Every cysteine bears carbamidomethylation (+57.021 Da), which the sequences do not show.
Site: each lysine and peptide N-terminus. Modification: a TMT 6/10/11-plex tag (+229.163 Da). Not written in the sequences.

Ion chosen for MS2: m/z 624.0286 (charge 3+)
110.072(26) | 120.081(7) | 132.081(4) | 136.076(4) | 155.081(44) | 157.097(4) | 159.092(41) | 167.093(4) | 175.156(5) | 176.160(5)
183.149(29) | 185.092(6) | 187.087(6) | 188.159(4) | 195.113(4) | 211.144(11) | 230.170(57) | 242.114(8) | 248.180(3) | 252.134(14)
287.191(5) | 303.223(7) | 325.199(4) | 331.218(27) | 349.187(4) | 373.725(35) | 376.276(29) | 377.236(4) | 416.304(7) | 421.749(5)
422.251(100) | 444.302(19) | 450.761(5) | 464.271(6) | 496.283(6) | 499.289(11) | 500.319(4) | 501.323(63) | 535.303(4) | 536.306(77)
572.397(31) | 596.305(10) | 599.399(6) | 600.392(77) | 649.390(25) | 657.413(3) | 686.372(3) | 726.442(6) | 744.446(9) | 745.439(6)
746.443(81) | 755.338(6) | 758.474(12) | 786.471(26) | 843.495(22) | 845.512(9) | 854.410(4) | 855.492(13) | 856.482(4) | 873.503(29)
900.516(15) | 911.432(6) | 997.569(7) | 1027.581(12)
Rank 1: TIGVWSPGPPICK [0.99]
PTMs: only the fixed ones | Chemical formula: C81[13C]8H142N18[15N]2O21S | Precursor error: +2.8 ppm | Matched intensity: 85% | Cleavages seen: 12 of 12 | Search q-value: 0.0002 | Protein: Complement component 4 binding protein alpha (LOC100855476, A0A8C0YYV5) | Species: Canis lupus | Neutral mass: 1869.064 Da | Order not fixed by the main ion series: none
Peak identities:
110.072(26) ? | 120.081(7) ? | 132.081(4) ? | 136.076(4) ? | 155.081(44) int PG | 157.097(4) int GV | 159.092(41) imm(W) | 167.093(4) ? | 175.156(5) ? | 176.160(5) ?
183.149(29) int PI-CO | 185.092(6) int SP | 187.087(6) ? | 188.159(4) ? | 195.113(4) int PP | 211.144(11) int PI | 230.170(57) tag ion | 242.114(8) int SPG | 248.180(3) ? | 252.134(14) int PGP
287.191(5) ? | 303.223(7) a1 | 325.199(4) y3²⁺ | 331.218(27) b1 | 349.187(4) int PGPP | 373.725(35) y4²⁺ | 376.276(29) y1 | 377.236(4) ? | 416.304(7) a2 | 421.749(5) ?
422.251(100) y5²⁺ | 444.302(19) b2 | 450.761(5) y6²⁺ | 464.271(6) ? | 496.283(6) ? | 499.289(11) y7²⁺ | 500.319(4) ? | 501.323(63) b3 | 535.303(4) ? | 536.306(77) y2
572.397(31) a4 | 596.305(10) ? | 599.399(6) ? | 600.392(77) b4 | 649.390(25) y3 | 657.413(3) ? | 686.372(3) ? | 726.442(6) ? | 744.446(9) ? | 745.439(6) ?
746.443(81) y4 | 755.338(6) ? | 758.474(12) a5 | 786.471(26) b5 | 843.495(22) y5 | 845.512(9) a6 | 854.410(4) ? | 855.492(13) b6-H2O | 856.482(4) ? | 873.503(29) b6
900.516(15) y6 | 911.432(6) ? | 997.569(7) y7 | 1027.581(12) b8

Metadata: The sample was prepared from Canis lupus familiaris. Sample conditions: material: blood plasma. enzyme=trypsin. The spectra were recorded on Q Exactive Plus.